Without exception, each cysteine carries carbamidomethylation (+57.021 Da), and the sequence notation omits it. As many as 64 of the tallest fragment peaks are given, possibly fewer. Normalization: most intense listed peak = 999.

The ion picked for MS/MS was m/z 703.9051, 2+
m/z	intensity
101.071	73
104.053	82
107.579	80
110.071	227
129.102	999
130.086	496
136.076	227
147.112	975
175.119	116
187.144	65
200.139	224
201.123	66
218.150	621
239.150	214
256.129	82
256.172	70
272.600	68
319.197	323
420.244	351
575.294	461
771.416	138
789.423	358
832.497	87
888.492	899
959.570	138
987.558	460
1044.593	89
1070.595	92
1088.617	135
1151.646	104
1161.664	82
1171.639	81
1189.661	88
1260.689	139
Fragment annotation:
147.112,y1 +K
218.150,y2 +A
319.197,y3 +T
420.244,y4 +T
256.172,b2 +VR
575.294,b5 +GFD
789.423,b7 +IT
888.492,b8 +V
987.558,b9 +V
1088.617,b10 +T
1189.661,b11 +T
1260.689,b12 +A
129.102,y1-H2O
130.086,y1-NH3
200.139,y2-H2O
201.123,y2-NH3
239.150,b2-NH3
771.416,b7-H2O
1070.595,b10-H2O
1171.639,b11-H2O
959.570,a9
1161.664,a11
Potential peptides: {"VRGFDITVVTTAK": 0.99}
Error: +1.9 ppm
Share of listed intensity explained: 85%
Bonds covered: 8 of 12
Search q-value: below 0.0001
Measured neutral mass: 1405.796 Da
Order not fixed by the main ion series: V1-R2, G3-D5, I6-T7

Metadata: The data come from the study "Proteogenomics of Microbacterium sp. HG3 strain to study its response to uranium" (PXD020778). Sampled organism(s): Microbacterium sp. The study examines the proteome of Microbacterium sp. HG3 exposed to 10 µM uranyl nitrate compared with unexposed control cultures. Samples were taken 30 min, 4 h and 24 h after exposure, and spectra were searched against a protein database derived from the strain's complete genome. Proteins were proteolysed with trypsin. Tandem mass spectra were obtained on Q Exactive HF.